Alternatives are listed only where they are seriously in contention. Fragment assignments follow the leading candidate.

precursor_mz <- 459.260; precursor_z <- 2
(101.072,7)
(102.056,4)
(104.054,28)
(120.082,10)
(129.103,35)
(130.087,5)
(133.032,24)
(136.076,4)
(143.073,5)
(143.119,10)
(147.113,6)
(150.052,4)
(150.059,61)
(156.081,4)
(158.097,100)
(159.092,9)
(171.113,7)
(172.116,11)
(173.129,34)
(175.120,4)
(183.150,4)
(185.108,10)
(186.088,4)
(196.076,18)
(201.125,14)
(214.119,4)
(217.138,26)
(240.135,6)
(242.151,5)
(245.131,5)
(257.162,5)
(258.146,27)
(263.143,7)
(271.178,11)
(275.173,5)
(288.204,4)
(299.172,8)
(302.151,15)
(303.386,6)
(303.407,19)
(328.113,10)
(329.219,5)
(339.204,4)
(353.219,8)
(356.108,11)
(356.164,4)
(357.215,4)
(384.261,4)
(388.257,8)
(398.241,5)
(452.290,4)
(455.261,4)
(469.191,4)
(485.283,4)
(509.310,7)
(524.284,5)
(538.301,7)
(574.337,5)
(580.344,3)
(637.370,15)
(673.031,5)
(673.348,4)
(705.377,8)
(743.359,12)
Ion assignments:
| m/z | ion |
|---|---|
| 150.059 | y1+ +M |
| 263.143 | y2+ +L |
| 201.125 | b2+ +TV |
| 258.146 | b3+ +G |
| 357.215 | b4+ +V |
| 245.131 | y2-H2O+ |
| 240.135 | b3-H2O+ |
| 339.204 | b4-H2O+ |
| 452.290 | b5-H2O+ |
| 509.310 | b6-H2O+ |
| 580.344 | b7-H2O+ |
| 637.370 | b8-H2O+ |
| 173.129 | a2+ |
| 329.219 | a4+ |
| 186.088 | internal GAG |
| 242.151 | internal LGA |
| 299.172 | internal LGAG |
| 104.054 | immonium M |
Interpretation: TVGVLGAGLM, 0.99
Modifications: none | Elemental formula: C40H72N10O12S | Explained intensity: 33% | Backbone bonds with an ion: 5 of 9 | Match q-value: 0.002 | Source protein: Trifunctional enzyme subunit alpha, mitochondrial (Mtpalpha, Q9V397) | Species: Drosophila melanogaster | Precursor neutral mass: 916.505 Da | Residues the ladder does not order: T1-V2, L5-G8

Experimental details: In terms of species, the sample is from Drosophila melanogaster. The protein sample was treated with trypsin for digestion. Frag. method: HCD.